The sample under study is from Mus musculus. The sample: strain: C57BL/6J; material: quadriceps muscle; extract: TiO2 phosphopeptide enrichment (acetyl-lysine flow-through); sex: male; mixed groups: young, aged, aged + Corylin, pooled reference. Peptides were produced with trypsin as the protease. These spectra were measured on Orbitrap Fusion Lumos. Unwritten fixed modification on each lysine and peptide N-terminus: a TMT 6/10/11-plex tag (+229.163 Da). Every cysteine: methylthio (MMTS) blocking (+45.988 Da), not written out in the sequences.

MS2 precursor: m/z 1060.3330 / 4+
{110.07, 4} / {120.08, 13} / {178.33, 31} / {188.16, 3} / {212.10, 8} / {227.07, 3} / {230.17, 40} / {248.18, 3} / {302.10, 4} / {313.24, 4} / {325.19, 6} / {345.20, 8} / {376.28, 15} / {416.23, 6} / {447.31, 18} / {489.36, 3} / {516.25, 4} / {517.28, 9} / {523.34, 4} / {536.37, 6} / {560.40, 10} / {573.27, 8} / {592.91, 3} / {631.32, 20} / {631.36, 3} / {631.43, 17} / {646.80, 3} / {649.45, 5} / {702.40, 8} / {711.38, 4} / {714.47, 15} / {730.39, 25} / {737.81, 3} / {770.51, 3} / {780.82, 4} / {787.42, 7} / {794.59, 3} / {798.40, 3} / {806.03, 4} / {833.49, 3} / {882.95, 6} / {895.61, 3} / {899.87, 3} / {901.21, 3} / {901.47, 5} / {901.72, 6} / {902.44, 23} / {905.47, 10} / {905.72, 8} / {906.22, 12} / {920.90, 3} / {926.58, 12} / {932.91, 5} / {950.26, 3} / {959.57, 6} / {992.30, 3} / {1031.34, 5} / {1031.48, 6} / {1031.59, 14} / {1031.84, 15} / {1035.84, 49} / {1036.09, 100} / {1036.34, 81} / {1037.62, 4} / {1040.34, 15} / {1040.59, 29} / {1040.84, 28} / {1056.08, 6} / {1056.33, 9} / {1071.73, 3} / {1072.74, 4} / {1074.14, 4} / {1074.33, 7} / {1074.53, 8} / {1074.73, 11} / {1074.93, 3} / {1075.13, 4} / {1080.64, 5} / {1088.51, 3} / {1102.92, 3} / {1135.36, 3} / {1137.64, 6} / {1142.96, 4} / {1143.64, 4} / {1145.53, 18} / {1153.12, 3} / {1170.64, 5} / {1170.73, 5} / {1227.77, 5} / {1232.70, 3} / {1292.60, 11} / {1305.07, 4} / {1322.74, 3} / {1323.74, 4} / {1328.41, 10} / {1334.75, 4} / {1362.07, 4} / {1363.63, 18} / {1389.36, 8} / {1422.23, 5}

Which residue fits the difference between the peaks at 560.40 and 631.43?
The gap equals 71.03 and corresponds to alanine (A), which has a residue mass of 71.04.

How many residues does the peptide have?
Residues: 31.

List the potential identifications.
DATNVGDEGGFAPNILENKEALELLKT(ph)AIAK, 99%

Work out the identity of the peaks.
120.08 is imm. F | 230.17 is tag ion | 302.10 is internal-GDE | 325.19 is internal-PNI | 345.20 is b1 | 376.28 is y1 | 416.23 is b2 | 447.31 is y2 | 517.28 is b3 | 536.37 is y6-H3PO4 2+ | 560.40 is y3 | 592.91 is y7-H3PO4 2+ | 631.32 is b4 | 631.43 is y4 | 649.45 is y8-H3PO4 2+ | 702.40 is a5 | 714.47 is y5-H3PO4 | 730.39 is b5 | 770.51 is y10-H3PO4 2+ | 787.42 is b6 | 806.03 is y11-H3PO4 2+ | 902.44 is b7 | 1031.48 is b8 | 1035.84 is parent-H3PO4 4+ | 1036.09 is parent-H3PO4 4+ iso1 | 1036.34 is parent-H3PO4 4+ iso2 | 1056.08 is parent-NH3 4+ | 1056.33 is parent-NH3 4+ iso1 | 1071.73 is y6-H3PO4 | 1072.74 is y6-H3PO4 iso1 | 1088.51 is b9 | 1142.96 is b26 3+ | 1145.53 is b10 | 1170.73 is y15-H3PO4 2+ | 1292.60 is b11 | 1363.63 is b12 | 1389.36 is y19-H3PO4 2+ | 1422.23 is b23 2+

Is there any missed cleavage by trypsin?
Number missed: 2, directly after K19 and K26.

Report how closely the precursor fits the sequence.
The deviation from the calculated m/z of 1060.3337 is -0.7 ppm.